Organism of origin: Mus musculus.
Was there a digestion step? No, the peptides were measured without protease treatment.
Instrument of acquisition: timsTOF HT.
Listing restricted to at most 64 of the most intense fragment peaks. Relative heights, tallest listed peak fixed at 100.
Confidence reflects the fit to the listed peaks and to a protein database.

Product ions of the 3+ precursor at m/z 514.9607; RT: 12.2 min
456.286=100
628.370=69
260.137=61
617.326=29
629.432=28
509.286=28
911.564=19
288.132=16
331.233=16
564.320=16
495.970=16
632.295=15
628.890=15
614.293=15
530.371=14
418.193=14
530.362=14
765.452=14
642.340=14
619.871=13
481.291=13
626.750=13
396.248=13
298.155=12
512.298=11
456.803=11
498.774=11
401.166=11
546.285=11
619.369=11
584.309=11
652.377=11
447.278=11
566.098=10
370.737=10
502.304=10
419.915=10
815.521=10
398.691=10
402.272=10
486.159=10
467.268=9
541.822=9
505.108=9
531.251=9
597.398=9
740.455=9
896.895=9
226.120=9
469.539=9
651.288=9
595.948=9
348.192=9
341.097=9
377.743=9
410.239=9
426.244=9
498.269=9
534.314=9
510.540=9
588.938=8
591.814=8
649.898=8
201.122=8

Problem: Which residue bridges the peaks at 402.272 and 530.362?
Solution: The two peaks differ by 128.090; this matches lysine (K), residue mass 128.095.

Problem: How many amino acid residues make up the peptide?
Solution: Residue count: 14.

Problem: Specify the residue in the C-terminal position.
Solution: Lysine [K].

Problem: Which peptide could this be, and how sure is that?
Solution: {"TWKSEPGQVKAAIK": "99%"}

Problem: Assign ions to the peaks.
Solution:
- y3 +AIK, 331.233
- y4 +A, 402.272
- y5 +K, 530.362
- y6 +V, 629.432
- y9 +PGQ, 911.564
- y9^2, 456.286
- y11^2 +SE, 564.320
- y12^2 +K, 628.370
- b2 +TW, 288.132
- b5 +KSE, 632.295
- b12^2, 642.340
- y7-17, 740.455
- y7-17^2, 370.737
- y10-17^2, 512.298
- y12-18^2, 619.369
- b5-18, 614.293
- a2, 260.137
- prec-17^3, 509.286
- internal WKSE, 531.251
- y12-18^2+i, 619.871

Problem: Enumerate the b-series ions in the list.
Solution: b2, b5 and b12.

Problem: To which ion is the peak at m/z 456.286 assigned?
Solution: Ion y9^2 is the peak at m/z 456.286: the last 9 residues (PGQVKAAIK), charge 2+.